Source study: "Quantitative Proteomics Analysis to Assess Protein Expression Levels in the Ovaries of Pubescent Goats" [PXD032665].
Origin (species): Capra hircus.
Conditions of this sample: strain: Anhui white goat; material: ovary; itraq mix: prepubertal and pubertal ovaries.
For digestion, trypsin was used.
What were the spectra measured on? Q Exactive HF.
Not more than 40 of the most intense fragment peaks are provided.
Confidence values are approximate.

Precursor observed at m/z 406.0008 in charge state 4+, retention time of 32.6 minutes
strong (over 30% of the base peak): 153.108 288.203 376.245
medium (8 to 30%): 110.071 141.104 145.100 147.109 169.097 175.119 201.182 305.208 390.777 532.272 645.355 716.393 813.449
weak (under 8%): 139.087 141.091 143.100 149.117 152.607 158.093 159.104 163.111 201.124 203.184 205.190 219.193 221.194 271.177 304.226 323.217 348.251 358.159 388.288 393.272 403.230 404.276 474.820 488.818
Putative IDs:
  (+304.21)-AK(+304.21)PALEDLR - 0.99
Modifications: an iTRAQ 8-plex tag on the N-terminus and an iTRAQ 8-plex tag on K2
Monoisotopic mass: 1619.9820 Da
Explained intensity: 38%
Cleavages seen: 8 of 8
Fragment assignments: 175.119 y1, 288.203 y2, 403.230 y3, 532.272 y4, 645.355 y5, 716.393 y6, 813.449 y7, 376.245 b1, 488.818 b4^2+, 158.093 y1-NH3, 271.177 y2-NH3, 348.251 a1, 358.159 internal-LED